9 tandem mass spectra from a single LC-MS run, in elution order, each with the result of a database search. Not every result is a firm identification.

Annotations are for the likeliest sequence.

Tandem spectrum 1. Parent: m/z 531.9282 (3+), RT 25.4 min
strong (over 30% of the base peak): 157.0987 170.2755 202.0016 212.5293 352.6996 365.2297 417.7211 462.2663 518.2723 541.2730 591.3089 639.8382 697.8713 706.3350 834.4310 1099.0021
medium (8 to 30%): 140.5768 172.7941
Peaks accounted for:
y4	462.2663
y5	591.3089
y6	706.3350
y7	834.4310
y7 2+	417.7211
Candidate: NSDGSVSIKDETSVR (confidence 90%)
Formula: C63H108N20O28; Theoretical neutral mass: 1592.7642 Da; Matched intensity: 37%; Backbone bonds with an ion: 4 of 14

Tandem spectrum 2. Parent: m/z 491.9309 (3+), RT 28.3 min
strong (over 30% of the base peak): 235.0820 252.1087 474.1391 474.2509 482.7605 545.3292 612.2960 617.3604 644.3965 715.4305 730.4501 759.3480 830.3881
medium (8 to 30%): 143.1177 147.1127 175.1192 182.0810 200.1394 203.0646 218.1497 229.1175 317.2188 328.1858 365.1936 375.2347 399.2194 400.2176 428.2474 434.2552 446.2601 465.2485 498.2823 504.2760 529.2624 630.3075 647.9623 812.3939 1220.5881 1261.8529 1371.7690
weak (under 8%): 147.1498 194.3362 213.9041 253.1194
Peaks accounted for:
y1	147.1127
y2	218.1497
y3	317.2188
y4	446.2601
y5	545.3292
y6	644.3965
y7	715.4305
b2	200.1394
b4	400.2176
b5	529.2624
b6	630.3075
b7	759.3480
b8	830.3881
y4-H2O	428.2474
b6-H2O	612.2960
VVE internal	328.1858
Candidate: KAEAETEAVVEVAK (confidence 99%)
Formula: C63H108N16O24; Theoretical neutral mass: 1472.7722 Da; Matched intensity: 39%; Backbone bonds with an ion: 11 of 13
Likely also present: NHLIESLR, charge 2, m/z 491.28; its peaks: y1 175.1192, b2 252.1087, b3 365.1936, y3 375.2347, y4 504.2760, y5 617.3604, y6 730.4501

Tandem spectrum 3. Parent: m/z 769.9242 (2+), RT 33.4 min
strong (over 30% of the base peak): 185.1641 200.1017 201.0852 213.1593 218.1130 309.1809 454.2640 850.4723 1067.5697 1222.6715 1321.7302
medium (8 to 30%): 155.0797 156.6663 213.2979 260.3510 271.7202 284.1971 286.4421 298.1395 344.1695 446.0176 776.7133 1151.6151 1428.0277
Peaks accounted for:
y2	218.1130
y10	1067.5697
b2	213.1593
b3	284.1971
b11	1151.6151
b12	1222.6715
b13	1321.7302
y2-H2O	200.1017
y2-NH3	201.0852
b5-H2O	454.2640
a2	185.1641
PEA internal	298.1395
Candidate: IVATSPVKEPEAVQA (confidence 90%)
Formula: C68H115N17O23; Theoretical neutral mass: 1537.8352 Da; Matched intensity: 70%; Backbone bonds with an ion: 6 of 14

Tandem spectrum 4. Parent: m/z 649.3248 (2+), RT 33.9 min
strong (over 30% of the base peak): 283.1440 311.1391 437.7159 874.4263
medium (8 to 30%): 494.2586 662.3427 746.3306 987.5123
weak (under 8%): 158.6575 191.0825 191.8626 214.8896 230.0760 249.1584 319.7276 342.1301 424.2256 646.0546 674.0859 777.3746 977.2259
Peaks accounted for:
y5	662.3427
y6	777.3746
y7	874.4263
y7 2+	437.7159
y8	987.5123
y8 2+	494.2586
b2	311.1391
b3	424.2256
a2	283.1440
PDE internal	342.1301
Candidate: FYLPDETERK (confidence 90%)
Formula: C59H88N14O19; Theoretical neutral mass: 1296.6350 Da; Matched intensity: 88%; Backbone bonds with an ion: 4 of 9

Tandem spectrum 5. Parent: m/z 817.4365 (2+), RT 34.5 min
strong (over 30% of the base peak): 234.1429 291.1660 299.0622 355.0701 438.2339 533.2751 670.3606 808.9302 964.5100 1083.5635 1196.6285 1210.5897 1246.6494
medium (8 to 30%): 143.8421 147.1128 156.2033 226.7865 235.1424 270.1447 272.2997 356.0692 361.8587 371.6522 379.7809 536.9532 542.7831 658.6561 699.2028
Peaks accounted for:
y1	147.1128
y2	234.1429
y3	291.1660
y4	438.2339
y9	964.5100
b6	670.3606
b10	1083.5635
b11	1196.6285
b10-H2O 2+	533.2751
p-NH3 2+	808.9302
Candidate: RQAVTNPTNTIFGSK (confidence 90%)
Formula: C70H116N22O23; Theoretical neutral mass: 1632.8584 Da; Matched intensity: 57%; Backbone bonds with an ion: 6 of 14

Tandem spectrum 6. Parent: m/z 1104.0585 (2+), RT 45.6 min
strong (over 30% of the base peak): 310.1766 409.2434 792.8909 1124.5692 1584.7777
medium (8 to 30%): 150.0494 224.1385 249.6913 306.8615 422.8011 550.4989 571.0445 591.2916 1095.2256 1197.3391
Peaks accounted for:
y9	1124.5692
y13	1584.7777
y13 2+	792.8909
b3	310.1766
b4	409.2434
Candidate: [Gln->pyro-Glu]-QVVVVDPEAYTYDEEVIKK (confidence 60%); alternatively another sequence or form (confidence 40%)

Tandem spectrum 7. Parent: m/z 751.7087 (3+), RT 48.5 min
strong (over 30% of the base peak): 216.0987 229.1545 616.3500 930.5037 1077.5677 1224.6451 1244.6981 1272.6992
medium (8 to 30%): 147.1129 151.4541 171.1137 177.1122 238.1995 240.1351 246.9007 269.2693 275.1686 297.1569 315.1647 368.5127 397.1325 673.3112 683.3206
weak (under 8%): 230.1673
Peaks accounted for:
y1	147.1129
y2	275.1686
y5	616.3500
y8	930.5037
y9	1077.5677
y10	1224.6451
b2	216.0987
b3	315.1647
b3-H2O	297.1569
VA internal	171.1137
Candidate: SQVANEADTLFFSNLNNIQK (confidence 90%)
Formula: C98H153N27O34; Theoretical neutral mass: 2252.1073 Da; Matched intensity: 48%; Backbone bonds with an ion: 8 of 19

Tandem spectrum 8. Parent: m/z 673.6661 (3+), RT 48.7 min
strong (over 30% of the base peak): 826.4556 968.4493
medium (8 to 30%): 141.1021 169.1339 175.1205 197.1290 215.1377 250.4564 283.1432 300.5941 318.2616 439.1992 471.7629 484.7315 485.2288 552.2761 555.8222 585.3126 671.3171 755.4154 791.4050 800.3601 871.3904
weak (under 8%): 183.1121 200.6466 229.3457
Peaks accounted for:
y1	175.1205
y5	671.3171
y6	800.3601
y7	871.3904
y8	968.4493
y8 2+	484.7315
b3	439.1992
b4	552.2761
b7-H2O	791.4050
a2	283.1432
Candidate: YFQIGTVIEPAEEFYGR (confidence 90%)
Formula: C95H135N21O28; Theoretical neutral mass: 2017.9785 Da; Matched intensity: 52%; Backbone bonds with an ion: 7 of 16

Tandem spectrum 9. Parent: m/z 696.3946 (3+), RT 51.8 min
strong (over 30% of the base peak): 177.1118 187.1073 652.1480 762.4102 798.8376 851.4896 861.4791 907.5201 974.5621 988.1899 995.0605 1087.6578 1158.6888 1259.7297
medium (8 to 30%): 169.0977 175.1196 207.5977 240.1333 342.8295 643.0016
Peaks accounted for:
y1	175.1196
y7	762.4102
y8	861.4791
y9	974.5621
y11	1158.6888
y12	1259.7297
y16 2+	851.4896
b2	187.1073
b2-H2O	169.0977
b3-H2O	240.1333
Candidate: VSAQSELLTALLVTEAGTKR (confidence 90%)
Formula: C90H159N25O31; Theoretical neutral mass: 2086.1634 Da; Matched intensity: 59%; Backbone bonds with an ion: 8 of 19

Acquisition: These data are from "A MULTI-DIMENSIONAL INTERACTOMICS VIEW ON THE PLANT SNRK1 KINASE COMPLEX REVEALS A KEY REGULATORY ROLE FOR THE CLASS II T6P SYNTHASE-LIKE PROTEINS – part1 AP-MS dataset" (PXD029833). Derived from Arabidopsis thaliana. The peptides result from digestion with trypsin.